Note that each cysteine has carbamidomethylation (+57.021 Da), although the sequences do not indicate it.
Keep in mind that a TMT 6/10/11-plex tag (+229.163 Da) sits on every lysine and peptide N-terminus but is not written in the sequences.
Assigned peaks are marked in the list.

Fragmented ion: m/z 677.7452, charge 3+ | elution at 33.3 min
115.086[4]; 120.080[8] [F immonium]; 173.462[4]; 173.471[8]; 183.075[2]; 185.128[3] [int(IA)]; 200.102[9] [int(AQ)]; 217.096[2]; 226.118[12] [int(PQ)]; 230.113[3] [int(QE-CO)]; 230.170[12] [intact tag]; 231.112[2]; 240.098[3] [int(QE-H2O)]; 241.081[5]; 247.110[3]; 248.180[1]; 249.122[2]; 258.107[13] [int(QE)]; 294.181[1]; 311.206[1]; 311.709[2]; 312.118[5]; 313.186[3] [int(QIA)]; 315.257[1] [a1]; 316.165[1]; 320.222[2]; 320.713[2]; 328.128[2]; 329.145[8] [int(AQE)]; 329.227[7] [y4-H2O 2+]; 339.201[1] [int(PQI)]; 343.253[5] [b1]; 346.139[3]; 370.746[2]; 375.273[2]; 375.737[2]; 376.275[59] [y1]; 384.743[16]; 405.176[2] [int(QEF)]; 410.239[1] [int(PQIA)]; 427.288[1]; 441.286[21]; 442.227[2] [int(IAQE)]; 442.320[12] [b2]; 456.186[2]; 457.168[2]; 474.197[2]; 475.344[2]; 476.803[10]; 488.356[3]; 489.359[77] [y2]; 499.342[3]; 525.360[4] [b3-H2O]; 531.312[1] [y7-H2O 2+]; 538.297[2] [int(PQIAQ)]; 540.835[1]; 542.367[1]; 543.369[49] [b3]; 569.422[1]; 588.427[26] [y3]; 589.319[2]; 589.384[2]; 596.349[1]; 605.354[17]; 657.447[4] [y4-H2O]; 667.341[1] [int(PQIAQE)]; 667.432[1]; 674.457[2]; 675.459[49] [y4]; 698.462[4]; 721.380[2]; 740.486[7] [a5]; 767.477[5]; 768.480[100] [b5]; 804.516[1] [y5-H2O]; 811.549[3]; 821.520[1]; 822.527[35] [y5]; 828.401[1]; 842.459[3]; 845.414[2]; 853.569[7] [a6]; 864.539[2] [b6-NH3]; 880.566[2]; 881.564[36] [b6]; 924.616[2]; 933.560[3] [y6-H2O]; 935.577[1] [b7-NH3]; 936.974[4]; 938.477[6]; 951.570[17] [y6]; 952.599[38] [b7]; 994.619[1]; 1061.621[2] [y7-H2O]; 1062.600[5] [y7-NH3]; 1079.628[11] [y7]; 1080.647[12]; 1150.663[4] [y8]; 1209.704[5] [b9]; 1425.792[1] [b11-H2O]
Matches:
1. LVTPQIAQEFSVLK | near certain, 99%
Modifications: only the fixed ones
Molecular formula: C89[13C]8H161N19[15N]2O25
Error: -2.2 ppm
Cleavages seen: 12 of 13
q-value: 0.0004
Protein's organism: Chaetomium thermophilum
Observed mass: 2030.214 Da
Order not shown by the fragments: P4-Q5

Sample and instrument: Species sampled: Thermochaetoides thermophila. Sample conditions: strain: CGMCC 3.17990; material: mycelium; medium: CCM medium; time: 3 days growth; temperature: 30, 50 and 55 °C mixed in one TMT set; fraction: 2. Digested with trypsin. The fragmentation method was HCD, and the measurements were made on Q Exactive Plus.